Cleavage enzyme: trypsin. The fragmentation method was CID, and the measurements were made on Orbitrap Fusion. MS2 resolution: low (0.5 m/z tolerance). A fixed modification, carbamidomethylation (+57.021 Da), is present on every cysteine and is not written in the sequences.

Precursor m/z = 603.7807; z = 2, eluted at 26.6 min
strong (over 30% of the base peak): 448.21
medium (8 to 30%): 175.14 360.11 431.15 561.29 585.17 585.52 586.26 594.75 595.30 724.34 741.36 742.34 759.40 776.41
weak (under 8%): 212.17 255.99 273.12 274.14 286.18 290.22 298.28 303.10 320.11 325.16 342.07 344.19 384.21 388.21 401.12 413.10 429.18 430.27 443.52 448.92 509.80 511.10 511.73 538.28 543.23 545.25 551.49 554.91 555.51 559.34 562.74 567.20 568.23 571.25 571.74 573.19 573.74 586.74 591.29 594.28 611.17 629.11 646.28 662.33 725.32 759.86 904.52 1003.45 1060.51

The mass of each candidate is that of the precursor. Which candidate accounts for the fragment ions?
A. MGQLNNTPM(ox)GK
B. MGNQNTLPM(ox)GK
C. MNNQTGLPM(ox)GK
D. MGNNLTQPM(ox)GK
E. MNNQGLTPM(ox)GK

(B)
b and y ions with a match: 7 for A, 15 for B, 8 for C, 8 for D and 8 for E.

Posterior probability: 99%
Identified fragments: 448.21 [y4]; 561.29 [y5]; 662.33 [y6]; 776.41 [y7]; 904.52 [y8]; 509.80 [y9++]; 538.28 [y10++]; 303.10 [b3]; 431.15 [b4]; 545.25 [b5]; 646.28 [b6]; 1003.45 [b9]; 1060.51 [b10]; 286.18 [b3-NH3]; 413.10 [b4-H2O]; 741.36 [b7-H2O]; 742.34 [b7-NH3]; 759.40 [b7 or y7-NH3]; 594.75 [precursor-H2O++]